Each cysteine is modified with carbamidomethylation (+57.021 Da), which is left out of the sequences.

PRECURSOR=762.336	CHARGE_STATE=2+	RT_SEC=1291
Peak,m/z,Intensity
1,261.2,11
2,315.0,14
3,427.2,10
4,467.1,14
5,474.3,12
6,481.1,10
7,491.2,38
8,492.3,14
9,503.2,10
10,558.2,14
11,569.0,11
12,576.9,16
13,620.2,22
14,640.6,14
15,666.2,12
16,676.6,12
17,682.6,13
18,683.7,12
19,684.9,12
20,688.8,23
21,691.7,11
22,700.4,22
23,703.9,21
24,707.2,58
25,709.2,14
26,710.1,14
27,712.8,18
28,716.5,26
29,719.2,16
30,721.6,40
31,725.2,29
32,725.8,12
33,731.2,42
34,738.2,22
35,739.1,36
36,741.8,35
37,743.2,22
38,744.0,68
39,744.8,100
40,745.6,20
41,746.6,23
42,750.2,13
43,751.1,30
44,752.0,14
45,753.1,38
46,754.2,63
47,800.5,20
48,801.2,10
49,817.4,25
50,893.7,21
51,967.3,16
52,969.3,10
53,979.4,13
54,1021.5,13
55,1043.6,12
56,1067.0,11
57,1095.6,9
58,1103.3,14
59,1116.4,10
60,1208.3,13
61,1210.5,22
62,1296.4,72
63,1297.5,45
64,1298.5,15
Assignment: NLSNECVSETENK (high, 99%)
Molecular formula: C59H98N18O27S; Theoretical neutral mass: 1522.6570 Da; Matched intensity: 29%; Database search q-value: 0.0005; From protein: Isoleucine--tRNA ligase (ileS, A0AAC9W1N0); Protein's organism: Eubacterium limosum; Stretches of unproven order: N1-L2, N4-E5, C6-V7, T10-E11, N12-K13
Fragment matches: 261.2 [y2], 491.2 [y4], 620.2 [y5], 707.2 [y6], 1296.4 [y11], 315.0 [b3], 558.2 [b5], 817.4 [b7], 1116.4 [b10-H2O], 753.1 [precursor-H2O 2+], 754.2 [precursor-NH3 2+], 492.3 [y4 M+1], 1297.5 [y11 M+1]

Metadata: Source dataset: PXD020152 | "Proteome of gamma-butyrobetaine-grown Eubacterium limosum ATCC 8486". Species: Eubacterium limosum. Conditions of this sample: strain: ATCC 8486; genome: CP019962.1; material: cells; treatment: gamma-butyrobetaine as growth substrate; dose: 50 mM; medium: defined anaerobic low salt medium. Proteins were subjected to digestion with trypsin. The experiment used Orbitrap Fusion as its mass spectrometer. Expect fragment mass errors of up to 0.5 m/z.